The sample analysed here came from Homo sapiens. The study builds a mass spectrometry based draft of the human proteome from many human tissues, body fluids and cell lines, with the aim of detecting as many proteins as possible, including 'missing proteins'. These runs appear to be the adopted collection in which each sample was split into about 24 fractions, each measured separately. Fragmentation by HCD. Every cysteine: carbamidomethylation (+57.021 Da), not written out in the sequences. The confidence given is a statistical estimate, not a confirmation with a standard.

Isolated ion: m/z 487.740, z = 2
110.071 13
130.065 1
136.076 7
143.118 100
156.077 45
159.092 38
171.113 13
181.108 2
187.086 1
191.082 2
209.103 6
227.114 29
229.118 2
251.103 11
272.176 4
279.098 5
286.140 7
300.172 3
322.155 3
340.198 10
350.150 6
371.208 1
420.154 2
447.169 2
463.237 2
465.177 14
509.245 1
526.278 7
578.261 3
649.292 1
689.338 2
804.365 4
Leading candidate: GIDYWLAH [0.99]
Calculated mass: 973.4658 Da
Explained intensity: 97%
Backbone bonds with an ion: 6 of 7
Organism: Homo sapiens
Observed mass: 973.465 Da
Peak labels: 110.071 immonium H | 136.076 immonium Y | 143.118 a2 | 156.077 y1 | 159.092 immonium W | 171.113 b2 | 209.103 y2-H2O | 227.114 y2 | 229.118 internal-ID | 251.103 internal-DY-CO | 272.176 internal-WL-CO | 279.098 internal-DY | 286.140 b3 | 300.172 internal-WL | 322.155 internal-YW-CO | 340.198 y3 | 350.150 internal-YW | 371.208 internal-WLA | 463.237 internal-YWL | 465.177 internal-DYW | 526.278 y4 | 578.261 internal-IDYW | 689.338 y5 | 804.365 y6